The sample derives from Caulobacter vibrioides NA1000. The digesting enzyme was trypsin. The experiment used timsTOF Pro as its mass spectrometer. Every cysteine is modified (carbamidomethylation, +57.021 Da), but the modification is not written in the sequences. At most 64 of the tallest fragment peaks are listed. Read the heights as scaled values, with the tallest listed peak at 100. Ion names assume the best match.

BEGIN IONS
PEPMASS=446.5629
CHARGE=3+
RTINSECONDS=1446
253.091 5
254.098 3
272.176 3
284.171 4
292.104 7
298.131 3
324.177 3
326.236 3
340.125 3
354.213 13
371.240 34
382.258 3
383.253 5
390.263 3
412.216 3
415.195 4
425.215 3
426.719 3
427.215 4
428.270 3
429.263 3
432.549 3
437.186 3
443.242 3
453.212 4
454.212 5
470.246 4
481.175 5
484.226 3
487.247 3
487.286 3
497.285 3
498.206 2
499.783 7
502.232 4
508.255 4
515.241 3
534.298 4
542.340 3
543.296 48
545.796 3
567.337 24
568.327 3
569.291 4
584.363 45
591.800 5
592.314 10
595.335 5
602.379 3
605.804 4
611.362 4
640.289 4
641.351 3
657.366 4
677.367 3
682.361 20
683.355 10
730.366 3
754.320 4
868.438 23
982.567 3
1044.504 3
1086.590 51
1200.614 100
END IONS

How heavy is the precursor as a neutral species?
1336.667 Da, which is the difference m/z − 1.00728 multiplied by 3.

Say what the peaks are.
y3 (371.240) | y5 (584.363) | y7 2+ (443.242) | y8 2+ (499.783) | y9 2+ (543.296) | y10 (1200.614) | b2 (253.091) | b3 (340.125) | b4 (453.212) | b6 (754.320) | b8 2+ (484.226) | y3-NH3 (354.213) | y5-NH3 (567.337) | y5-NH3 2+ (284.171) | y6-NH3 (682.361) | y7-NH3 (868.438) | y9-H2O 2+ (534.298) | y10-H2O 2+ (591.800) | a4 (425.215) | int DSLW (502.232) | int WDGR (515.241)

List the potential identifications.
HDSLWDGRPVR (confidence 99%)

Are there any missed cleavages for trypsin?
Zero.

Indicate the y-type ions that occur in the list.
y3, y5, y7, y8, y9 and y10.